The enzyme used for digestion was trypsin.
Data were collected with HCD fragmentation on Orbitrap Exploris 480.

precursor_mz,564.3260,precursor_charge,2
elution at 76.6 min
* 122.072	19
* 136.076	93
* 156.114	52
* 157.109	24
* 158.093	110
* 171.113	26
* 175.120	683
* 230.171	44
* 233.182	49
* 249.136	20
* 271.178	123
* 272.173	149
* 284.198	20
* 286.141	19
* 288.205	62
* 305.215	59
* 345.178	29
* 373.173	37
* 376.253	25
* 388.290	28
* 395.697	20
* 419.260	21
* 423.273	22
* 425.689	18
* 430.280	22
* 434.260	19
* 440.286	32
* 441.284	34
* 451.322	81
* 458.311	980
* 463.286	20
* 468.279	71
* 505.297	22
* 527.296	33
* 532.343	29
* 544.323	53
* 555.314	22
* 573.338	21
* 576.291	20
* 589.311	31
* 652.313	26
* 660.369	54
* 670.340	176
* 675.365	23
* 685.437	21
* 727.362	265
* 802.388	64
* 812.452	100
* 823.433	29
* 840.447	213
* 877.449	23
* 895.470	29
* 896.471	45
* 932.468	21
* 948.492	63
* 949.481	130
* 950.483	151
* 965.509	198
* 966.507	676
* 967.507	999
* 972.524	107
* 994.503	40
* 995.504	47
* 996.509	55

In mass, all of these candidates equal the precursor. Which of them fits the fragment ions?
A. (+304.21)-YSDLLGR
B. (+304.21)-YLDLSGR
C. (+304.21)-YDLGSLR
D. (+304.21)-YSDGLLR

Answer D: (+304.21)-YSDGLLR.

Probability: 98%
What each peak is: Y immonium 136.076; y1-18 157.109; y1-17 158.093; int(GL) 171.113; y1 175.120; y2-17 271.178; int(GLL) 284.198; int(DGL) 286.141; y2 288.205; tag ion 305.215; int(SDGL) 373.173; a1 440.286; y4-17 441.284; y4 458.311; b1 468.279; b2 555.314; y5 573.338; y6 660.369; b3 670.340; b4 727.362; a5 812.452; b5 840.447